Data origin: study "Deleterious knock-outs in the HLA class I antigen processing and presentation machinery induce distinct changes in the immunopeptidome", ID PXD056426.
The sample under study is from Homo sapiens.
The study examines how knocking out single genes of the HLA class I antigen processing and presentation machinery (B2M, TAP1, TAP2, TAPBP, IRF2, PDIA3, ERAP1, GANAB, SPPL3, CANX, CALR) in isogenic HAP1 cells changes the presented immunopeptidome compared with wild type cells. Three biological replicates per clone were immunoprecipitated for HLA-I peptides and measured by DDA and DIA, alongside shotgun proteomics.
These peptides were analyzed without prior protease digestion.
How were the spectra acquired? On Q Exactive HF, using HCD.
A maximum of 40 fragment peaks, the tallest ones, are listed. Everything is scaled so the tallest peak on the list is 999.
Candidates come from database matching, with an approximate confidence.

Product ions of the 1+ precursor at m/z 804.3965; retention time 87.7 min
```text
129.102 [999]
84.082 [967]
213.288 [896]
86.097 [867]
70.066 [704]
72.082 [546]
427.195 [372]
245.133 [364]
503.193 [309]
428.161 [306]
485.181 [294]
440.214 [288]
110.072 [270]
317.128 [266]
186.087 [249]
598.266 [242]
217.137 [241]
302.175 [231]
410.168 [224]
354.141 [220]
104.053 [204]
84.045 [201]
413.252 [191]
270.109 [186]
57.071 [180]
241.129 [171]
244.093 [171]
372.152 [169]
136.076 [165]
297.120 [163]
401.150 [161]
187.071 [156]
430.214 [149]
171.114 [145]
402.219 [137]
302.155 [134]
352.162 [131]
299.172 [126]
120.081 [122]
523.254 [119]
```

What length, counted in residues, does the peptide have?
Residue count: 9.

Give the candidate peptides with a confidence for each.
#1 GEGGAMLGL (90%)

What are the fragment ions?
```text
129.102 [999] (?)
84.082 [967] (?)
213.288 [896] (?)
86.097 [867] (imm. L/I)
70.066 [704] (?)
72.082 [546] (?)
427.195 [372] (?)
245.133 [364] (?)
503.193 [309] (b6)
428.161 [306] (?)
485.181 [294] (b6-H2O)
440.214 [288] (?)
110.072 [270] (?)
317.128 [266] (internal GGAM)
186.087 [249] (internal GGA)
598.266 [242] (b7-H2O)
217.137 [241] (?)
302.175 [231] (?)
410.168 [224] (?)
354.141 [220] (b5-H2O)
104.053 [204] (imm. M)
84.045 [201] (imm. E-H2O)
413.252 [191] (?)
270.109 [186] (?)
57.071 [180] (?)
241.129 [171] (?)
244.093 [171] (b3)
372.152 [169] (b5)
136.076 [165] (?)
297.120 [163] (?)
401.150 [161] (?)
187.071 [156] (b2)
430.214 [149] (?)
171.114 [145] (y2-H2O)
402.219 [137] (?)
302.155 [134] (internal MLG)
352.162 [131] (?)
299.172 [126] (?)
120.081 [122] (?)
523.254 [119] (?)
```

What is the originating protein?
26S proteasome non-ATPase regulatory subunit 4 (PSMD4, P55036), residues 191 to 199.